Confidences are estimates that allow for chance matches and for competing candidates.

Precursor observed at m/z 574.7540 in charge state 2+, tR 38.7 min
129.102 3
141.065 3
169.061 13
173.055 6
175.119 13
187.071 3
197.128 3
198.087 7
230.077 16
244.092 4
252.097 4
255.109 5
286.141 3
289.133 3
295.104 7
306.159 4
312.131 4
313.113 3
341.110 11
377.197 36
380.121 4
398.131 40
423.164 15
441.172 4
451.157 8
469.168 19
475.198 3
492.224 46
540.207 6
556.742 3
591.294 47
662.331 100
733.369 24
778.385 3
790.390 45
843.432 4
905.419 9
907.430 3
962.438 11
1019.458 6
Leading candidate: EGGDGAAVDAMR
Probability: 99%
PTMs: none; Elemental formula: C44H73N15O19S; Monoisotopic mass: 1147.4928 Da; Share of listed intensity explained: 85%; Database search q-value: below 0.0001; Protein: Fructose-1,6-bisphosphatase class 2 (glpX, P9WN21); Position in protein: 58-69; Organism: Mycobacterium tuberculosis; Neutral mass: 1147.493 Da
Fragment assignments:
- y1, 175.119
- y2, 306.159
- y3, 377.197
- y4, 492.224
- y5, 591.294
- y6, 662.331
- y7, 733.369
- y8, 790.390
- y9, 905.419
- y10, 962.438
- y11, 1019.458
- b2, 187.071
- b3, 244.092
- y2-NH3, 289.133
- y4-NH3, 475.198
- b2-H2O, 169.061
- b4-H2O, 341.110
- b5-H2O, 398.131
- b6-H2O, 469.168
- b7-H2O, 540.207
- int. GD, 173.055
- int. GGD, 230.077
- int. AVD, 286.141

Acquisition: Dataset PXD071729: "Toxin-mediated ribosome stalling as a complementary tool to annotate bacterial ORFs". Organism of origin: Mycobacterium tuberculosis H37Rv. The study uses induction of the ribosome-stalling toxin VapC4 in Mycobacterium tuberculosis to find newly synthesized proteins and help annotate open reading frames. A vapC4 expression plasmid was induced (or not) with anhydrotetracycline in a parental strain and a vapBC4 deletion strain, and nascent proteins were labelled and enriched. Cleaved with trypsin. Instrument used: Orbitrap Eclipse.